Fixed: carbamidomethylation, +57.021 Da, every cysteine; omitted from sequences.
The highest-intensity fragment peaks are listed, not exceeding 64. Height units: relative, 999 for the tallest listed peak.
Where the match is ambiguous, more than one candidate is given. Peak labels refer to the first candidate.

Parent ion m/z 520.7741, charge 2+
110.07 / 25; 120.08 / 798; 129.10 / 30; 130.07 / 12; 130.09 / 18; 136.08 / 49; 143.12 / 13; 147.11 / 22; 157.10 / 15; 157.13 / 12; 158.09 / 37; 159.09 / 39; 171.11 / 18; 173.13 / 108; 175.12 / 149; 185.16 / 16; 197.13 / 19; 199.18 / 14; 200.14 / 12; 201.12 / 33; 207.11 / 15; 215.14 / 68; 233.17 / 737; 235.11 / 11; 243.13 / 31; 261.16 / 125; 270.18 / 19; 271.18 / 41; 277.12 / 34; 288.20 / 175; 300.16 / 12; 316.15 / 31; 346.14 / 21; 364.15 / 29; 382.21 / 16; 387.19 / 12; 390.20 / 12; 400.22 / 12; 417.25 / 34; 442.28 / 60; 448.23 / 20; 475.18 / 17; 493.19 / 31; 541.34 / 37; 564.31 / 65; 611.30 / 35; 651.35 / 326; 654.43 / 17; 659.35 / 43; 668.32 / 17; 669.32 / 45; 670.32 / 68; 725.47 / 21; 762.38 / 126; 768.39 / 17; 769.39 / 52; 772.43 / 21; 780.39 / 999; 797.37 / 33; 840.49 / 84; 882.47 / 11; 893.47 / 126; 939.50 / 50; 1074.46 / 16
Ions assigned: 175.12 y1, 288.20 y2, 417.25 y3, 564.31 y4, 651.35 y5, 780.39 y6, 893.47 y7, 261.16 b2, 390.20 b3, 158.09 y1-NH3, 271.18 y2-NH3, 400.22 y3-NH3, 762.38 y6-H2O, 233.17 a2, 207.11 int. SF-CO, 215.14 int. IE-CO, 235.11 int. SF, 243.13 int. IE, 277.12 int. FE, 346.14 int. ESF-H2O, 364.15 int. ESF, 493.19 int. ESFE, 120.08 imm F
Likeliest peptide: FIESFEIR
Chance of being right: 99%
Modified residues: none; Monoisotopic mass: 1039.5338 Da; Matched intensity: 77%; Bond coverage: 7 of 7; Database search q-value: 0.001; From protein: Glutamyl-tRNA reductase (hemA, A0A857DM34); Protein positions: 328-335; Protein's organism: Dehalobacter restrictus; Neutral mass: 1039.534 Da

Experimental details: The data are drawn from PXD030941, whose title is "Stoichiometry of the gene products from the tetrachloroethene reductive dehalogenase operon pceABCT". The biological source of the sample is Dehalobacter restrictus. Proteins were subjected to digestion with trypsin. How were the spectra acquired? On Orbitrap Exploris 480, using HCD.